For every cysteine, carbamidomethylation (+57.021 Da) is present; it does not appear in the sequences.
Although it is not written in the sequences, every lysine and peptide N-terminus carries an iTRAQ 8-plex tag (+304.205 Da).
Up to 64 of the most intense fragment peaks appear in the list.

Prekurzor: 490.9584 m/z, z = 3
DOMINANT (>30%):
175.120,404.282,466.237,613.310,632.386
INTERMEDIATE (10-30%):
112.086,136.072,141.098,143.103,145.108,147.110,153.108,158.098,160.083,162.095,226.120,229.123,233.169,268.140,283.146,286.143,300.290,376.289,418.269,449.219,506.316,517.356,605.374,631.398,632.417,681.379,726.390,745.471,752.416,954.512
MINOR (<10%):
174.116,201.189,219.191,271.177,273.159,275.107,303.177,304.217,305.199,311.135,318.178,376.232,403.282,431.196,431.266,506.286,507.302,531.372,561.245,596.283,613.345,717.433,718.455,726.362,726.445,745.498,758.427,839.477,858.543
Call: VLDLIFYQR
Match probability: 99%
Modifications: only the fixed ones | Chemical formula: C63[13C]7H111N16[15N]O17 | Theoretical neutral mass: 1469.8549 Da | Intensity explained: 45% | Bond coverage: 8 of 8 | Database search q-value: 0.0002 | Source protein: Rho guanine nucleotide exchange factor 11 (Arhgef11, Q68FM7) | Location: 785-793 | Species: Mus musculus | Observed mass: 1469.853 Da | Residues the ladder does not order: none
Marked peaks: {"b(3)": 632.39, "b(1)": 404.28, "y(4)": 613.31, "y(3)": 466.24, "y(1)": 175.12, "b(4)": 745.47, "y(5)": 726.39, "y(3)-NH3": 449.22, "b(2)": 517.36, "y(7)": 954.51, "Imm-R-NH3": 112.09, "a(1)": 376.29, "y(6)": 839.48, "y(4)-NH3": 596.28, "y(2)": 303.18}

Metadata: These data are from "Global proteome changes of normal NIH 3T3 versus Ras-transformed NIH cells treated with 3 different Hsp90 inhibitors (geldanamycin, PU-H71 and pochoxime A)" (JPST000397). Species sampled: Mus musculus. Recorded for this sample: material: cultured fibroblast cells; time: 24 h treatment; medium: DMEM with 10% fetal bovine serum; mixed in run: normal NIH-3T3 and Ras-transformed NIH-3T3 cells treated with vehicle (DMSO), geldanamycin, PU-H71 or pochoxime A. Proteolysis: trypsin. The experiment used TripleTOF 5600 as its mass spectrometer.